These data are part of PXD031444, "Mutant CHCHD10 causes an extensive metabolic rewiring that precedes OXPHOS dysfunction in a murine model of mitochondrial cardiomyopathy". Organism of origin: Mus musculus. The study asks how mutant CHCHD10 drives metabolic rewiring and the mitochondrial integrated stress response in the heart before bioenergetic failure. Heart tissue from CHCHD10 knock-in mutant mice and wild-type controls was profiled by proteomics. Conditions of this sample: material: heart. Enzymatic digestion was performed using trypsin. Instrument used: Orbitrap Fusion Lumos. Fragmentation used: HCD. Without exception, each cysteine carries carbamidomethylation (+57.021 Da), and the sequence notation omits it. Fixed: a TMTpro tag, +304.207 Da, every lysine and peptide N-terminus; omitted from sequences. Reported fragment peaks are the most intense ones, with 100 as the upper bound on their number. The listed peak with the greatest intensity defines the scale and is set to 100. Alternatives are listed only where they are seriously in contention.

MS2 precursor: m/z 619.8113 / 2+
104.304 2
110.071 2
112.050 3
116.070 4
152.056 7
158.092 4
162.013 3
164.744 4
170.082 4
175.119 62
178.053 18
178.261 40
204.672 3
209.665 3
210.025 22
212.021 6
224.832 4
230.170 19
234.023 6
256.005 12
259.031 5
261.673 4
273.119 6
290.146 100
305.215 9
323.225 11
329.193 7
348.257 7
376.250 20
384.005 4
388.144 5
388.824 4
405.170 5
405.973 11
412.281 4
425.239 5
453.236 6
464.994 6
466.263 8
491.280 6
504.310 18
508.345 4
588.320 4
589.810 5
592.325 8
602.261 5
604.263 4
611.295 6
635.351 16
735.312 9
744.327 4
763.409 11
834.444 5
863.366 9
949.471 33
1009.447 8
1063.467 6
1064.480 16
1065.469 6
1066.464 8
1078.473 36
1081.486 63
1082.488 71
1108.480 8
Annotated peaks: [(175.119, "y1"), (290.146, "y2"), (405.170, "y3"), (604.263, "y5"), (735.312, "y6"), (863.366, "y7"), (376.250, "b1"), (504.310, "b2"), (635.351, "b3"), (763.409, "b4"), (834.444, "b5"), (949.471, "b6"), (158.092, "y1-NH3"), (273.119, "y2-NH3"), (388.144, "y3-NH3"), (348.257, "a1"), (611.295, "precursor-NH3^2"), (305.215, "whole tag")]
Sequence: AQMQADDR (99%)
Formula: C43[13C]7H84N14[15N]2O18S | Calculated monoisotopic mass: 1237.6046 Da | Intensity explained: 40% | Cleavages seen: 7 of 7 | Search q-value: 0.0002 | Measured neutral mass: 1237.608 Da | Stretches of unproven order: none